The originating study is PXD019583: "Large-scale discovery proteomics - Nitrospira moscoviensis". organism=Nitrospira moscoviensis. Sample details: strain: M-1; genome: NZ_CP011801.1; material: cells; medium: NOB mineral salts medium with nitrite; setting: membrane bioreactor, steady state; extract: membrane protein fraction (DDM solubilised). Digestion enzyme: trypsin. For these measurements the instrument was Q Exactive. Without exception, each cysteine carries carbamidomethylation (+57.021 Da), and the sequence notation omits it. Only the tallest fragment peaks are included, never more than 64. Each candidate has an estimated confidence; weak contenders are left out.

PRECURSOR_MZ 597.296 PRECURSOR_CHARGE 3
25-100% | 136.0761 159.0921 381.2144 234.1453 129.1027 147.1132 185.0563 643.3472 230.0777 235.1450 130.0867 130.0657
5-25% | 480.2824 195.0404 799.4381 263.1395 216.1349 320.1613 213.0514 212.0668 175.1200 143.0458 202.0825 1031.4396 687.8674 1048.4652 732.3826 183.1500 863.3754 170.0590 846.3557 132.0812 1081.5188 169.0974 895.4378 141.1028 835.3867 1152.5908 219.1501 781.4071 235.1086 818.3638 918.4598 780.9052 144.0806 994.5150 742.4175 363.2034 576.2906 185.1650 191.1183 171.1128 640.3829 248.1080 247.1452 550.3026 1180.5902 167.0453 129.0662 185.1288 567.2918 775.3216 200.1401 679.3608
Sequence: DNWYRGAQGVYVFSK
Estimated probability: 0.99
PTMs: none
Bonds covered: 10 of 14
Protein match: Alginate export domain-containing protein (NITMOv2_4425, A0A0K2GIM6)
Organism: Nitrospira moscoviensis
Neutral mass: 1788.866 Da
Residues the ladder does not order: D1-N2, Y4-A7
Interpreted peaks:
147.1132: y1
234.1453: y2
381.2144: y3
480.2824: y4
643.3472: y5
742.4175: y6
799.4381: y7
687.8674: y12^2
780.9052: y13^2
230.0777: b2
863.3754: b7
1048.4652: b9
129.1027: y1-H2O
130.0867: y1-NH3
216.1349: y2-H2O
363.2034: y3-H2O
212.0668: b2-H2O
213.0514: b2-NH3
775.3216: b6-NH3
846.3557: b7-NH3
1031.4396: b9-NH3
202.0825: a2
835.3867: a7
895.4378: precursor^2
129.0662: internal GA
219.1501: internal VF-CO
235.1086: internal FS
235.1450: internal VY-CO
247.1452: internal VF
263.1395: internal VY
320.1613: internal GVY
136.0761: imm(Y)
159.0921: imm(W)
781.4071: y13^2 M+1